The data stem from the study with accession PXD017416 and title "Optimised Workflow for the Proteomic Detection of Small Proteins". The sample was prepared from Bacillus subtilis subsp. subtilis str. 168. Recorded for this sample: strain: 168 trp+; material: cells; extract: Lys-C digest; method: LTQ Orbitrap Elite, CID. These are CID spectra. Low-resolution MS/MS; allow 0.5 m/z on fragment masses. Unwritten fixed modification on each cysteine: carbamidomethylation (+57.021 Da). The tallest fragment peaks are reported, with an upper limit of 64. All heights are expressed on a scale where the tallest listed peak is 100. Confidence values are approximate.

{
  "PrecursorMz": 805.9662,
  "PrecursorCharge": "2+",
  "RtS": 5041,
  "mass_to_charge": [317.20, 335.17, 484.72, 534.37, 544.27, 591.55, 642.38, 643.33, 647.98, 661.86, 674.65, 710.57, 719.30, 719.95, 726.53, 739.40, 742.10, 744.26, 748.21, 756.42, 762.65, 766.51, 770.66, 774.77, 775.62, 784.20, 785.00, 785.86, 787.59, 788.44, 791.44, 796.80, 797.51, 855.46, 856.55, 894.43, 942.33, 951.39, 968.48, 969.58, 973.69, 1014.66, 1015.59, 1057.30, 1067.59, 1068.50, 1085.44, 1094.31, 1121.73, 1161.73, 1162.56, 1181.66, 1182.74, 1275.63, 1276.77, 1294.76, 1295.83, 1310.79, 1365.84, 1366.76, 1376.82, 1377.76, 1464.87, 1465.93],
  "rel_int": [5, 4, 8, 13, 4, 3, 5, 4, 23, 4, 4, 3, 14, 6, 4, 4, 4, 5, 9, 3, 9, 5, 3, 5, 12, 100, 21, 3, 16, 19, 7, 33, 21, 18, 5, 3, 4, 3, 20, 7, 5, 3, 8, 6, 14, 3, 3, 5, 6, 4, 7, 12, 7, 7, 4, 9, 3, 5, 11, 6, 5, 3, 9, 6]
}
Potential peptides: {"(carb)-TRPQTVEIVNIAVK": "likely, 75%"}
Measured neutral mass: 1609.918 Da
Marked peaks: [(317.20, "y3 +AVK"), (544.27, "y5 +NI"), (1310.79, "y12"), (726.53, "b6"), (855.46, "b7 +E"), (968.48, "b8 +I"), (484.72, "b8^2"), (1067.59, "b9 +V"), (1181.66, "b10 +N"), (1294.76, "b11 +I"), (647.98, "b11^2"), (1365.84, "b12 +A"), (1464.87, "b13 +V"), (534.37, "b9^2 or y10-H2O^2"), (796.80, "precursor-H2O^2"), (856.55, "b7+i"), (969.58, "b8+i"), (1068.50, "b9+i"), (1182.74, "b10+i"), (1295.83, "b11+i"), (1366.76, "b12+i"), (1465.93, "b13+i")]